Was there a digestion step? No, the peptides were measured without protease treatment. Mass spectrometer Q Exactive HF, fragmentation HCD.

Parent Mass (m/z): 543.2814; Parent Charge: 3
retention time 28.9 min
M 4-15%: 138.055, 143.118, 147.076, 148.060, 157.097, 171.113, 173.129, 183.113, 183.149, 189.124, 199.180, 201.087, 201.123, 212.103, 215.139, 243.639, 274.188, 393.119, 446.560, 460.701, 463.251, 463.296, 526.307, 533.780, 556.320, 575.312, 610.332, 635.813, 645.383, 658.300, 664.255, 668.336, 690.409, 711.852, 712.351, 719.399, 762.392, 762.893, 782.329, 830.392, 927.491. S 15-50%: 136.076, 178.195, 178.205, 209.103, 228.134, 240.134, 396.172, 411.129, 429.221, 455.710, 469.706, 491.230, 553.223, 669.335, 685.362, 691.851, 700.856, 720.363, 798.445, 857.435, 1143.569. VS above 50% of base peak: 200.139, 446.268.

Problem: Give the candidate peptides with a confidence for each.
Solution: NIEKSEELERPNLG
Confidence: 99%
Other possibilities: -

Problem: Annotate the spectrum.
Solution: 189.124 y2 +LG | 556.320 y5 +RPN | 685.362 y6 +E | 798.445 y7 +L | 927.491 y8 +E | 1143.569 y10 +SE | 700.856 y12^2 +EK | 228.134 b2 +NI | 830.392 b7 | 720.363 b12^2 | 171.113 y2-H2O | 668.336 y6-NH3 | 691.851 y12-H2O^2 | 711.852 b12-NH3^2 | 200.139 a2 | 712.351 b12-NH3^2+i

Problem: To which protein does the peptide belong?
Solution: Lipoxygenase (LOC112292817, A4ZFY7), residues 271 to 284.

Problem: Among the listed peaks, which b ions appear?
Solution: b2, b7 and b12.

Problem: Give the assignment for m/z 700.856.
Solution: m/z 700.856 is identified as y12^2, representing the last 12 residues (EKSEELERPNLG), charge 2+.

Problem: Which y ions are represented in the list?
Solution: y2, y5, y6, y7, y8, y10 and y12.